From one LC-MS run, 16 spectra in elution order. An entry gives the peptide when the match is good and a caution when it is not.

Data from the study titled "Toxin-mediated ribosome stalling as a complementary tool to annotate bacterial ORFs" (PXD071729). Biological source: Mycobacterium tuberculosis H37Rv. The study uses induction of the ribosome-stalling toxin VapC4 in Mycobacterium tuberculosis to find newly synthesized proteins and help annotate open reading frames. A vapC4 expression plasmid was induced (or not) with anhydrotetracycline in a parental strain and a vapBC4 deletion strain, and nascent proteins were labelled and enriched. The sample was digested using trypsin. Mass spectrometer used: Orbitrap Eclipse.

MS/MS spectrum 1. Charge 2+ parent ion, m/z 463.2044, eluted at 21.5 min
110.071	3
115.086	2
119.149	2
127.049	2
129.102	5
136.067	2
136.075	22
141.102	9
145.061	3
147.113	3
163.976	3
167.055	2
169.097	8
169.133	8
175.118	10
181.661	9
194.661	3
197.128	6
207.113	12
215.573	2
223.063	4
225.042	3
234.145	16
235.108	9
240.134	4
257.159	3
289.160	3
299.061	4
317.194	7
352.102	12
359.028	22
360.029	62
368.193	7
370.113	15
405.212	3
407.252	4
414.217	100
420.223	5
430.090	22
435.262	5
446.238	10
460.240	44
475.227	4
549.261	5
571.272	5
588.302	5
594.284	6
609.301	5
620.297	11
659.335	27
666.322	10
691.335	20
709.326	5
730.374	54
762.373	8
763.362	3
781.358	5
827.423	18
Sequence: GSDGYEAAR [good, 90%]
Assigned peaks:
127.049  b2-H2O
136.075  imm(Y)
145.061  b2
175.118  y1
317.194  y3
446.238  y4
609.301  y5
666.322  y6
781.358  y7
Probably mixed in: YAAAEASSR/2 at m/z 463.22, with b2 235.108, y4 420.223, y5 549.261, y6 620.297, y7 691.335, y8 762.373

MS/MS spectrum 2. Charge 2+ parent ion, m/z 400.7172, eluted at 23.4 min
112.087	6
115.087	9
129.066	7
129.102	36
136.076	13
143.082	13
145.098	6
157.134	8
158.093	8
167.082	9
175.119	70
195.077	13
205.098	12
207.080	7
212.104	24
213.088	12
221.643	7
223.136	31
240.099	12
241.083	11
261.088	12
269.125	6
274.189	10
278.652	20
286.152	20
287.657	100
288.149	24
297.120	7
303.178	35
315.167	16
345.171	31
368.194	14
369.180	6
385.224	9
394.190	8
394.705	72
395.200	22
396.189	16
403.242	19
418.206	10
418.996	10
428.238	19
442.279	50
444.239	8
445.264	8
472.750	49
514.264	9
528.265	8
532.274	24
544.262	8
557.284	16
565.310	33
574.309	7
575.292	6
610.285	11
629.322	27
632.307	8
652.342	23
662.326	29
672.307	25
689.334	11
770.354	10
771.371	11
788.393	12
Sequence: AATDPAVR [good, 90%]
Assigned peaks:
112.087  imm(R-NH3)
115.087  a2
143.082  b2
158.093  y1-NH3
175.119  y1
221.643  y4++
274.189  y2
442.279  y4

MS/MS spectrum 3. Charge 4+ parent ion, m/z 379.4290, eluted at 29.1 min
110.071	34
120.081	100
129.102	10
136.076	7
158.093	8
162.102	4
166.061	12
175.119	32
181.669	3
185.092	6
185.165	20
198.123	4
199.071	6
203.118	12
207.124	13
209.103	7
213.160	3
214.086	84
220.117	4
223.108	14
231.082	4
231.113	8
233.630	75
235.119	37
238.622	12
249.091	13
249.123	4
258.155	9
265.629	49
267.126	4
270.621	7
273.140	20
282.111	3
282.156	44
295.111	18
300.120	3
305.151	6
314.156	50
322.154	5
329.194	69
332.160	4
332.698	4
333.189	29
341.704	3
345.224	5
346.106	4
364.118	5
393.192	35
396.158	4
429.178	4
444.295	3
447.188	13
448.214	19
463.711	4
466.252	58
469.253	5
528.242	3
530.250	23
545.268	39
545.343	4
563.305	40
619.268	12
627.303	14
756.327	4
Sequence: MIKDAEAHAEEDR [good, 90%]
Assigned peaks:
110.071  imm(H)
158.093  y1-NH3
175.119  y1
619.268  y5
756.327  y6
Probably mixed in: FM[+15.9949]TDPHAM[+15.9949]R/3 at m/z 379.83, with b2 295.111, y2 322.154, y3 393.192, b3 396.158, y4 530.250, y5 627.303

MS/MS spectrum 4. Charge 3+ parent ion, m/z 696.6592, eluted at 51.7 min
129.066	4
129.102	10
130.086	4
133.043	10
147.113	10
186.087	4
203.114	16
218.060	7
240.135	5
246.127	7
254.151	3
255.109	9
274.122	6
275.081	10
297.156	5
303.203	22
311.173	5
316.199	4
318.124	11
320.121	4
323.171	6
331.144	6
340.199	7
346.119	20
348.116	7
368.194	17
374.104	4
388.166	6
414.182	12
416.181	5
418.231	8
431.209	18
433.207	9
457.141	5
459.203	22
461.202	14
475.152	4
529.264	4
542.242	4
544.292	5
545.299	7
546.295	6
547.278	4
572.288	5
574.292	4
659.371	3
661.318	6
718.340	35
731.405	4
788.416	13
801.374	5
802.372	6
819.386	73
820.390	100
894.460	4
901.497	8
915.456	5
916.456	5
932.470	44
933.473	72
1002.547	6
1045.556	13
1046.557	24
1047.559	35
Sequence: GEKPNTHDDAEYDAAVLSR [tentative, 60%]
Assigned peaks:
297.156  b3-H2O
731.405  y7
894.460  y8
Probably mixed in: AGGC[+57.0215]LITGNEDGVK/2 at m/z 695.84, with b2 129.066, y1 147.113, b3 186.087, y3 303.203, b4 346.119, y4 418.231, b5 459.203, b6 572.288, y6 661.318, y7 718.340, y8 819.386, y9 932.470, y10 1045.556

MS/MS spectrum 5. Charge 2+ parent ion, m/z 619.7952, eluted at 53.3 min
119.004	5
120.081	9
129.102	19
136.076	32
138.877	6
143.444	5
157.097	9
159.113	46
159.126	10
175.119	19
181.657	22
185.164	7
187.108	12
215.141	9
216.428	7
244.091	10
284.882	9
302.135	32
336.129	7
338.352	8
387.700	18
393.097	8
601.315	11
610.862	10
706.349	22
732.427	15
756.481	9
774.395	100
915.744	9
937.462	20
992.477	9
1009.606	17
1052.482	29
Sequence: SVDYPQMAATR [good, 90%]
Assigned peaks:
136.076  imm(Y)
159.113  a2
175.119  y1
187.108  b2
302.135  b3
387.700  y7++
774.395  y7
937.462  y8
1052.482  y9

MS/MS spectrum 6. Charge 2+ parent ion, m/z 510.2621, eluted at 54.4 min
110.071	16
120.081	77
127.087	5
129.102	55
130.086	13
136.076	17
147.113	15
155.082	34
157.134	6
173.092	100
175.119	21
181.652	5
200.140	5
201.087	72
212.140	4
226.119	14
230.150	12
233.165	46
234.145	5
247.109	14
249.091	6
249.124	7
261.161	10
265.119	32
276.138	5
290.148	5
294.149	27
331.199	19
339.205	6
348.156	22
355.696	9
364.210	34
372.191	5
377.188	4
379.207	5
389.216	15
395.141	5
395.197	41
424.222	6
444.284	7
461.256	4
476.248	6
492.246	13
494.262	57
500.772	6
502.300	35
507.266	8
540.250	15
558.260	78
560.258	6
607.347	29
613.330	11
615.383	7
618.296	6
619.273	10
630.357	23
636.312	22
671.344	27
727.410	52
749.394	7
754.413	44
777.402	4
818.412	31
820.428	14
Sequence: EYPQLVDR [firm, 99%]
Assigned peaks:
136.076  imm(Y)
175.119  y1
265.119  a2
290.148  y2
355.696  y6-NH3++
364.210  y6++
372.191  y3-NH3
389.216  y3
502.300  y4
613.330  y5-NH3
630.357  y5
727.410  y6
Probably mixed in: AEFIYTM[+15.9949]K/2 at m/z 509.75, with y1 147.113, b2 201.087, y2 294.149, b3 348.156, y3 395.197, y4 558.260, y5 671.344, y6 818.412

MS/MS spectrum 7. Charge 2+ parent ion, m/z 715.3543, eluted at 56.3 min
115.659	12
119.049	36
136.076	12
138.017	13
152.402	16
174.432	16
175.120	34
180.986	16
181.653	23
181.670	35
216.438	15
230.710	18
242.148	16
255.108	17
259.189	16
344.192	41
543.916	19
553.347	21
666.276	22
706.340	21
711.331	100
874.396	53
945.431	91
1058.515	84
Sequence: GTNVIAYPGMNHR [good, 90%]
Assigned peaks:
136.076  imm(Y)
175.120  y1
255.108  b3-H2O
706.340  precursor-H2O++
711.331  y6
874.396  y7
945.431  y8
1058.515  y9

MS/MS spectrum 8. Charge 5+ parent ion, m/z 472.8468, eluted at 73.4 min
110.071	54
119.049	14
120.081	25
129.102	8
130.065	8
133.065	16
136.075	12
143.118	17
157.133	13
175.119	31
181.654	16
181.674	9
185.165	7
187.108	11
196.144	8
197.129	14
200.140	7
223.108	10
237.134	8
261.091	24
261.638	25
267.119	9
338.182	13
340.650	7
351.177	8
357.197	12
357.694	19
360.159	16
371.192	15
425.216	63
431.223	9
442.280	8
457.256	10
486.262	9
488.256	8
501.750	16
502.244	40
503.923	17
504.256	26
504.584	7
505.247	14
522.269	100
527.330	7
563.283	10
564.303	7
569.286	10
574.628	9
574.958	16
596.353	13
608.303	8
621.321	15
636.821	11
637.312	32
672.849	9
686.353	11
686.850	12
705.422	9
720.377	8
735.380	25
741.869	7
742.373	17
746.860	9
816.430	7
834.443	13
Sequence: QLVSHGHFNVNGVHVNVPSYR [good, 90%]
Assigned peaks:
110.071  imm(H)
120.081  imm(F)
136.075  imm(Y)
175.119  y1
187.108  internal VS
197.129  internal VP
237.134  internal VH
261.638  y4++
338.182  y2
351.177  internal HVN
371.192  b7-H2O++
425.216  y3
486.262  y8++
501.750  b9-H2O++
502.244  b9-NH3++
504.256  y4-H2O
505.247  y4-NH3
522.269  y4
564.303  y10++
608.303  b11-H2O++
621.321  y11++
636.821  b12-H2O++
637.312  b12-NH3++
686.353  b13-H2O++
686.850  b13-NH3++
735.380  y6
816.430  y7-H2O
834.443  y7

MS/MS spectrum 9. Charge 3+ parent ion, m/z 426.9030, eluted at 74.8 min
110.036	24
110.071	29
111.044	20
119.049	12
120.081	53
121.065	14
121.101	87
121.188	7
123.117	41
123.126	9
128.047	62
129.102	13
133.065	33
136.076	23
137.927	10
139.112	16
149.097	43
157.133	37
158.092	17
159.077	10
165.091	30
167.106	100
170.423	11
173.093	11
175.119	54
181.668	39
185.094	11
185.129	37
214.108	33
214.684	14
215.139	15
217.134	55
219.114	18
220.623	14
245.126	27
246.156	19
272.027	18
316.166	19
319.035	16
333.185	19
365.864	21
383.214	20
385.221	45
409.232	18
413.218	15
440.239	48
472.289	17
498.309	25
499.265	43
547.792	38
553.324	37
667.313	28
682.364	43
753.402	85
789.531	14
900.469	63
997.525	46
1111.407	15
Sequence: IAPPFAELGHAR [firm, 99%]
Assigned peaks:
110.071  imm(H)
120.081  imm(F)
157.133  a2
158.092  y1-NH3
175.119  y1
185.129  b2
220.623  y4++
246.156  y2
316.166  internal PFA
383.214  y3
413.218  internal APPF
440.239  y4
499.265  y9++
547.792  y10++
553.324  y5
682.364  y6
753.402  y7
900.469  y8
997.525  y9

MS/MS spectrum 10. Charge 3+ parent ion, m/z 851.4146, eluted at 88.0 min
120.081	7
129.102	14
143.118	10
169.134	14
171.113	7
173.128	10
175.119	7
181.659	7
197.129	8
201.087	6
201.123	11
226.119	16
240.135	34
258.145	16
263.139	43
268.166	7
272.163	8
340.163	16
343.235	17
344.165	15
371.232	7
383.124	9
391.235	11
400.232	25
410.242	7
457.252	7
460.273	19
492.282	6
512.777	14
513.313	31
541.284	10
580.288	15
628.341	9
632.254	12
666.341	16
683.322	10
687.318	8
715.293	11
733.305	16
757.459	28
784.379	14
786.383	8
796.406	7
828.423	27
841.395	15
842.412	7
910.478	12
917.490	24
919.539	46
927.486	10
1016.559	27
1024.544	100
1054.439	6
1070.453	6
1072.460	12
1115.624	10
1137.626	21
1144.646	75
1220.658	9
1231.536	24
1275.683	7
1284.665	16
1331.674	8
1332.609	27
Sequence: AEDTSGATPQNPVM[+15.9949]LPVAEDIPAGR [firm, 99%]
Assigned peaks:
175.119  y1
201.087  b2
226.119  internal PAG
268.166  internal PVA
340.163  internal PQN
344.165  internal PVM[+15.9949]
400.232  y4
457.252  internal PVM[+15.9949]L
512.777  y10++
513.313  y5
628.341  y6
632.254  b7
683.322  internal PQNPVM[+15.9949]
715.293  b8-H2O
733.305  b8
828.423  y8
910.478  y17++
927.486  y9
1024.544  y10
1054.439  b11-H2O
1072.460  b11
1137.626  y11
1220.658  y12-CH4SO
1284.665  y12
Probably mixed in: AVEC[+57.0215]QVVC[+57.0215]PPFVAVK/2 at m/z 851.94, with b2 171.113, b6 687.318, y7 757.459, b7 786.383, y8 917.490, y9 1016.559, y10 1115.624

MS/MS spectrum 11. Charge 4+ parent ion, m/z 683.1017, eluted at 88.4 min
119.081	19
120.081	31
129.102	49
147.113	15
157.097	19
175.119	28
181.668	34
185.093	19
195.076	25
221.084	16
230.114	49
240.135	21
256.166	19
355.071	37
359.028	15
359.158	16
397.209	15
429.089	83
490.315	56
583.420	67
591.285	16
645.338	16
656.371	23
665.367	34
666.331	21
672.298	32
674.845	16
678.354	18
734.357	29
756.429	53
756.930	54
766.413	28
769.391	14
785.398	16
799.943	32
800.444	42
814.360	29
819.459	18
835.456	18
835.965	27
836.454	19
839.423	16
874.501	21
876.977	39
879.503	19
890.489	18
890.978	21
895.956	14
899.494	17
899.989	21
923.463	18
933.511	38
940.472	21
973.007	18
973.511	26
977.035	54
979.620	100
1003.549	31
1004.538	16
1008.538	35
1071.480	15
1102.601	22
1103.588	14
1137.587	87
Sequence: TQDAANALM[+15.9949]QASPAQLVEAQHHLIR [good, 90%]
Assigned peaks:
175.119  y1
230.114  b2
672.298  b7
756.429  y13++
756.930  y13++ 13C
799.943  y14++
800.444  y14++ 13C
835.456  y15++
835.965  y15++ 13C
874.501  y7
890.489  y16-H2O++
890.978  y16-NH3++
899.494  y16++
899.989  y16++ 13C
973.007  y17++
973.511  y17++ 13C
1003.549  y8
1102.601  y9

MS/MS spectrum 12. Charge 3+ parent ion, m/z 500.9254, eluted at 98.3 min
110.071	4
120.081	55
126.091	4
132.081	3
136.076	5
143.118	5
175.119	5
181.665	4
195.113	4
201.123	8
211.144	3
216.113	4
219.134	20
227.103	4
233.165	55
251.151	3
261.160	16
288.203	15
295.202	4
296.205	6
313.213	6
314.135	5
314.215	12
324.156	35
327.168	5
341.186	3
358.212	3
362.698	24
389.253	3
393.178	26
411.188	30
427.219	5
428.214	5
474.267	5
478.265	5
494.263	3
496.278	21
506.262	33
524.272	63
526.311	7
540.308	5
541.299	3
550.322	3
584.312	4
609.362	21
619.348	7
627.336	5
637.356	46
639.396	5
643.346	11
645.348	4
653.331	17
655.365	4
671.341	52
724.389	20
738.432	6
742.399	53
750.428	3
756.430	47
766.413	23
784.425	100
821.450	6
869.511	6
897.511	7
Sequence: GWADHLAYLADIR [good, 90%]
Assigned peaks:
110.071  imm(H)
136.076  imm(Y)
175.119  y1
216.113  a2
288.203  y2
474.267  y4
821.450  y7
Probably mixed in: FLPPESLLS/2 at m/z 501.78, with y2 219.134, b2 261.160, b3 358.212, b5 584.312, y6 645.348, b6 671.341, y7 742.399, b7 784.425, b8 897.511

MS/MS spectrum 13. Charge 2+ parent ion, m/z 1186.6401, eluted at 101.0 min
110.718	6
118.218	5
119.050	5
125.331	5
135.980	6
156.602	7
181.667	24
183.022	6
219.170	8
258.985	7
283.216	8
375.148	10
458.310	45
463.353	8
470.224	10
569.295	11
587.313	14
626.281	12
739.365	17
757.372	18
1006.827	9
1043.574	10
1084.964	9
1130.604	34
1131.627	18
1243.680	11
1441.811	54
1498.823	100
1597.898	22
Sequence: STVSGETLVGPTLSSAQLADLAVR [good, 90%]
Assigned peaks:
375.148  internal SGET
458.310  y4
757.372  b8-H2O
1043.574  y10
1130.604  y11
1243.680  y12
1441.811  y14
1498.823  y15
1597.898  y16

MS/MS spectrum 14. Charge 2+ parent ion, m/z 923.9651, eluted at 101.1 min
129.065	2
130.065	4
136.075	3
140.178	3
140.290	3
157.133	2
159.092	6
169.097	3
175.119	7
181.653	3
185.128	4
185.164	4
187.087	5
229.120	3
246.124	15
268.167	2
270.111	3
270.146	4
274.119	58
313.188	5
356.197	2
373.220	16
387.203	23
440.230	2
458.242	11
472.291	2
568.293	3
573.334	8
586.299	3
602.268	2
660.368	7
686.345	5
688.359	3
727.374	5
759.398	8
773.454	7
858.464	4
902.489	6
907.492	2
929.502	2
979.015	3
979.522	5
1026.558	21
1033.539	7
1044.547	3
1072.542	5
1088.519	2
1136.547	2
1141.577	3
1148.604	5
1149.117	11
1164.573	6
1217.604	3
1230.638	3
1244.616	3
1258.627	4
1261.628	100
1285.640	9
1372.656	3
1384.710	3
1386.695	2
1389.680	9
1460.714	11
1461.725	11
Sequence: SWIAQPMMELSTVPTR [firm, 99%]
Assigned peaks:
157.133  internal IA-CO
159.092  imm(W)
175.119  y1
185.128  internal IA
246.124  a2
274.119  b2
313.188  internal IAQ
356.197  y3-NH3
373.220  y3
387.203  b3
440.230  b4-H2O
458.242  b4
472.291  y4
568.293  b5-H2O
573.334  y5
586.299  b5
602.268  internal PMMEL
660.368  y6
686.345  y12-H2O++
773.454  y7
902.489  y8
1033.539  y9
1164.573  y10
1244.616  y11-NH3
1261.628  y11
1372.656  y12-NH3
1389.680  y12
1460.714  y13
1461.725  y13 13C

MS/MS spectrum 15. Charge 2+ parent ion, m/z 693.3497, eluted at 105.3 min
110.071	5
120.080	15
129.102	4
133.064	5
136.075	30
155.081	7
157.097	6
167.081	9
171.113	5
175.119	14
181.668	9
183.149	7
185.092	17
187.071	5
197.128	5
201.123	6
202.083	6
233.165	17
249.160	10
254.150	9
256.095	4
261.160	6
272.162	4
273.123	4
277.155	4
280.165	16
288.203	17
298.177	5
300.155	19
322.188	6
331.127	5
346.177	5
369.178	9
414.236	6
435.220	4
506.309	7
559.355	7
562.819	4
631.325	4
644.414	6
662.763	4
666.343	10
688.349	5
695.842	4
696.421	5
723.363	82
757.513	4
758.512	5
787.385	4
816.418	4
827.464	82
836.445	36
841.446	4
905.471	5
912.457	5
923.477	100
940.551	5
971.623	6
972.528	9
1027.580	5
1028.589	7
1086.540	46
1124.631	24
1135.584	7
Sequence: ADLYSLGC[+57.0215]ALFR [firm, 99%]
Assigned peaks:
120.080  imm(F)
136.075  imm(Y)
171.113  internal LG
175.119  y1
187.071  b2
201.123  internal SL
233.165  internal LF-CO
249.160  internal LY-CO
261.160  internal LF
272.162  a3
277.155  internal LY
300.155  b3
322.188  y2
506.309  y4
666.343  y5
723.363  y6
836.445  y7
905.471  y8-H2O
923.477  y8
1086.540  y9

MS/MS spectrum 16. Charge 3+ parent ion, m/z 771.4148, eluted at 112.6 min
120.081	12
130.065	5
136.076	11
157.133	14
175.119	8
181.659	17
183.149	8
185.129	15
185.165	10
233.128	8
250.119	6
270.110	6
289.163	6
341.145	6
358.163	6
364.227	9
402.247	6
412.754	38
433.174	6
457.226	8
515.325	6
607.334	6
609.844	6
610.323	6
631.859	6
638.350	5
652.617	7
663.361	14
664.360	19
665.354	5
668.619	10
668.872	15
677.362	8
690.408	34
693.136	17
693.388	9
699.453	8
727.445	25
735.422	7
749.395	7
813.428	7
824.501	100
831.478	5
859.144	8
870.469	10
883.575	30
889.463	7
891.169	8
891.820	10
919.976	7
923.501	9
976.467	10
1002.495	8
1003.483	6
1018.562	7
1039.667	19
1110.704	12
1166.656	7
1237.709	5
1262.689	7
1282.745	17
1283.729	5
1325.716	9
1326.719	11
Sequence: VLEDLGWYVADNLPPQLITR [good, 90%]
Assigned peaks:
136.076  imm(Y)
175.119  y1
185.165  a2
358.163  internal LED
364.227  y6++
412.754  y7++
457.226  b4
727.445  y6
824.501  y7
976.467  b8
1166.656  y10
1237.709  y11
Probably mixed in: YPGDAGVLAALLLNR/2 at m/z 771.94, with y2 289.163, y3 402.247, b4 433.174, y6 699.453, y8 883.575, y10 1039.667, y11 1110.704, y13 1282.745